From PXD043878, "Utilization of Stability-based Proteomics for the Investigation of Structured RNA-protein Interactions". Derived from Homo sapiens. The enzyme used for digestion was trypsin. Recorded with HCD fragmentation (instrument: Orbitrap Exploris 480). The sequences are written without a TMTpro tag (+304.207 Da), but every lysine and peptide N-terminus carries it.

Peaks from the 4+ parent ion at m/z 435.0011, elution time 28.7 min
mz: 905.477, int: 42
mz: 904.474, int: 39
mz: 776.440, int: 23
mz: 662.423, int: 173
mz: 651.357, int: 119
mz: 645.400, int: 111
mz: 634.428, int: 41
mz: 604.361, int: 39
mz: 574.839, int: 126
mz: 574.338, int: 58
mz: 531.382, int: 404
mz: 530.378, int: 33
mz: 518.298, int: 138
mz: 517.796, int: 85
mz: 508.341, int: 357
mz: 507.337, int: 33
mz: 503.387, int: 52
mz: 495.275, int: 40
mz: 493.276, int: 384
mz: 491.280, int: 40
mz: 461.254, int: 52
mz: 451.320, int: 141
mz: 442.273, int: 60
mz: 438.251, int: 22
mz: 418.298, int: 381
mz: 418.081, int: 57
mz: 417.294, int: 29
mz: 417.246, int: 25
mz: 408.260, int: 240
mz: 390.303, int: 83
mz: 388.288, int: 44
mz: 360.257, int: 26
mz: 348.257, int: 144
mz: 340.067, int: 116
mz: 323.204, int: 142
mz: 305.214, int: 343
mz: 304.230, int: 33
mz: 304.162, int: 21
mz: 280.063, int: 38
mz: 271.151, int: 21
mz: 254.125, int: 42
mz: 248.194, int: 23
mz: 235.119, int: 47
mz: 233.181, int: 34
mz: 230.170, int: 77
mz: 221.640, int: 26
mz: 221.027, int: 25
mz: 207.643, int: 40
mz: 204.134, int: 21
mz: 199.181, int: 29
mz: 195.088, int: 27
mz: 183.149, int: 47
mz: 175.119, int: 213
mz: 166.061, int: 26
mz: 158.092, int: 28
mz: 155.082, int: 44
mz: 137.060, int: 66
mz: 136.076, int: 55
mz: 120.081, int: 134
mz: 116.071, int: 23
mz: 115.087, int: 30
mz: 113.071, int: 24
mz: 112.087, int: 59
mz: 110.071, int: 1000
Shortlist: {"MGPLINRPHLER": "99%"}
PTMs: only the fixed ones
Error: -5.0 ppm
Matched intensity: 42%
Backbone bonds with an ion: 8 of 11
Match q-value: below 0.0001
Protein match: 4-trimethylaminobutyraldehyde dehydrogenase (ALDH9A1, P49189)
Organism: Homo sapiens
Observed mass: 1735.975 Da
Order not fixed by the main ion series: M1-G2, N6-R7, P8-H9
Fragment annotation: 110.071 Imm-H; 112.087 Imm-R-NH3; 158.092 y1-NH3; 175.119 y1; 304.162 y2; 305.214 tag ion; 408.260 a1; 417.246 y3; 461.254 y7 2+; 493.276 b2; 517.796 y8 2+; 574.338 y9 2+; 651.357 y5; 904.474 y7-NH3; 905.477 y7-NH3 isotope